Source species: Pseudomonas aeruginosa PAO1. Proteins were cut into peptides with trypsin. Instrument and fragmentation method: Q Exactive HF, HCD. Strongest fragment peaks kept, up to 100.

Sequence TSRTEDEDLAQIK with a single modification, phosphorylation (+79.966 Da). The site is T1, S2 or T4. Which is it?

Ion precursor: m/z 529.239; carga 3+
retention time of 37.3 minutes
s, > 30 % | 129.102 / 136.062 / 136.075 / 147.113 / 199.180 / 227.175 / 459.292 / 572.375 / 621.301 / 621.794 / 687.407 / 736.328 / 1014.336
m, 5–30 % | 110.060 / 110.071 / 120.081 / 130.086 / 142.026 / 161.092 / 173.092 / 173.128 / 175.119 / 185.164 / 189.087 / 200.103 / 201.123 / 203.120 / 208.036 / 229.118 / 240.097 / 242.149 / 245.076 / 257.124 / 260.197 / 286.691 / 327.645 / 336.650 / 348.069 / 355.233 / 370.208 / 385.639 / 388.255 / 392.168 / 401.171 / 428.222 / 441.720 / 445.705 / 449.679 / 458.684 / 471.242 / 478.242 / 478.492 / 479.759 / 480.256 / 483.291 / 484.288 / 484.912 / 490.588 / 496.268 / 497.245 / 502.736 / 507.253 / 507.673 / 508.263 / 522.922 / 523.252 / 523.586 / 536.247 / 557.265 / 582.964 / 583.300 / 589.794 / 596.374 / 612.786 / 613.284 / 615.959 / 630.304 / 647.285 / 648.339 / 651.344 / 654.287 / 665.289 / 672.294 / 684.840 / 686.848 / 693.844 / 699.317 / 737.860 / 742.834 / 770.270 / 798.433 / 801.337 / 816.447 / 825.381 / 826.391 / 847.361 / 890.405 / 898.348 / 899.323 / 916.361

Site: T4. Peptide: TSRT[+79.9663]EDEDLAQIK. The fragment evidence, b(2) at 189.087 and y(11) 2+ at 699.317, agrees with T4 but not with S2. The ion evidence from b(2) at 189.087, y(11) 2+ at 699.317 and y(12) 2+ at 742.834 matches a modified T4 and not a modification on T1.

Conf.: 95%
Peak assignments: 129.102 (y(1)-H2O); 130.086 (y(1)-NH3); 147.113 (y(1)); 161.092 (a(2)); 189.087 (b(2)); 260.197 (y(2)); 286.691 (y(5) 2+); 336.650 (b(6)-H3PO4 2+); 385.639 (b(6) 2+); 388.255 (y(3)); 401.171 (b(7)-H3PO4 2+); 428.222 (b(4)-H3PO4); 458.684 (b(8)-H3PO4 2+); 459.292 (y(4)); 507.673 (b(8) 2+); 557.265 (b(5)-H3PO4); 572.375 (y(5)); 672.294 (b(6)-H3PO4); 687.407 (y(6)); 693.844 (y(12)-H3PO4 2+); 699.317 (y(11) 2+); 742.834 (y(12) 2+); 770.270 (b(6)); 798.433 (y(7)-H2O); 801.337 (b(7)-H3PO4); 816.447 (y(7)); 916.361 (b(8)-H3PO4); 1014.336 (b(8))